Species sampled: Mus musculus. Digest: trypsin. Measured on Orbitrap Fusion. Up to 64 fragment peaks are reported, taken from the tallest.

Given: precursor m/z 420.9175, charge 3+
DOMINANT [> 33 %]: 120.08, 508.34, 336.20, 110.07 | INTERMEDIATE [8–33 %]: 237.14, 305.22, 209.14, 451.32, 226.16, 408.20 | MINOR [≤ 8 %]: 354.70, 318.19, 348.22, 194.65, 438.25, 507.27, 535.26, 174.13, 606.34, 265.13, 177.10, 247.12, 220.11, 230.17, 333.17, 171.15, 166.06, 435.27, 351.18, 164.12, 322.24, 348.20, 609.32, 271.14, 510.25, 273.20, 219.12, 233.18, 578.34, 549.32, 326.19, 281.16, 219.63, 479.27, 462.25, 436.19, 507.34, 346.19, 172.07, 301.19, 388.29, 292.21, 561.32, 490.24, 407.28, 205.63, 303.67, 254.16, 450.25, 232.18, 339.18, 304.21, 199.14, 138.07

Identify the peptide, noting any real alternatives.
  VVHVNGFGK[+304.2071]: firm

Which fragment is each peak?
120.08 (imm F), 508.34 (y2), 336.20 (b3), 110.07 (imm H), 237.14 (internal VH), 305.22 (cleaved tag), 209.14 (internal VH-CO), 451.32 (y1), 226.16 (y1²⁺), 408.20 (internal HVNG), 318.19 (b3-H2O), 606.34 (b6), 171.15 (a2), 435.27 (b4), 351.18 (internal HVN), 348.20 (y4-NH3²⁺), 271.14 (internal VNG), 578.34 (a6), 549.32 (b5), 172.07 (internal NG), 407.28 (a4), 303.67 (b6²⁺), 450.25 (internal VHVN), 199.14 (b2)

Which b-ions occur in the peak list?
b2, b3, b4, b5 and b6.

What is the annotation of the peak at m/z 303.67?
At m/z 303.67 the ion is b6²⁺, which denotes the first 6 residues (VVHVNG), charge 2+.

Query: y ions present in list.
y1 and y2.

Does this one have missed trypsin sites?
None present.